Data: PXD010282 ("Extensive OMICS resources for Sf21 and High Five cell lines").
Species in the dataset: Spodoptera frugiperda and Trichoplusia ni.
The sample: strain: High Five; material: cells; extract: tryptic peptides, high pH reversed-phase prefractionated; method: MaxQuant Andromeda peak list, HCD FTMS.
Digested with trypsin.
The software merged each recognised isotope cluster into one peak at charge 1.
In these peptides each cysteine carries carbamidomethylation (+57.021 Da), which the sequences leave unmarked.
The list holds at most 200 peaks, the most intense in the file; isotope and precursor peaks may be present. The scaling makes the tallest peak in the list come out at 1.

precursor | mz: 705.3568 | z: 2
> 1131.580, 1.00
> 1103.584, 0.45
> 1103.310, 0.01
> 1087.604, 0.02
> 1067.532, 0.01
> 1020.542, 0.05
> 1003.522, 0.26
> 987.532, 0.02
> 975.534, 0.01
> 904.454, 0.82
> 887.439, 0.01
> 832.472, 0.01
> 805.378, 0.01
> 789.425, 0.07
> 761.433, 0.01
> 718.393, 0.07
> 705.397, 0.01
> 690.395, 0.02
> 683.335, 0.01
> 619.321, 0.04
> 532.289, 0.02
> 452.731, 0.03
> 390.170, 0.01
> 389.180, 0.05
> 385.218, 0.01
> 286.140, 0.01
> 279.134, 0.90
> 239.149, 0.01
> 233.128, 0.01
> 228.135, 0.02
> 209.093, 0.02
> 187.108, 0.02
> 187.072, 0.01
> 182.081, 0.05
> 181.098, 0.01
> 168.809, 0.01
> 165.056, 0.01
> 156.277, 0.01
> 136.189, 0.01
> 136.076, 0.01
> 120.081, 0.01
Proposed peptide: VREFSVADVQPY (confident, 99%)
PTMs: none; Calculated mass: 1408.6987 Da; Error: +0.3 ppm; Intensity explained: 95%; Organism: Trichoplusia ni; Observed mass: 1408.699 Da; Termini: one end was not made by the enzyme; Stretches of unproven order: V1-E3
Peak annotations:
120.08  F immonium
136.08  Y immonium
182.08  y1+
187.07  internal AD
187.11  internal SV
228.14  internal VQ
239.15  b2-NH3+
279.13  y2+
286.14  internal VAD
385.22  b3+
389.18  y3-H2O+
390.17  y3-NH3+
452.73  b8++
532.29  b4+
619.32  b5+
690.40  a6+
718.39  b6+
761.43  a7+
789.43  b7+
904.45  b8+
975.53  a9+
1003.52  b9+
1103.58  a10+
1131.58  b10+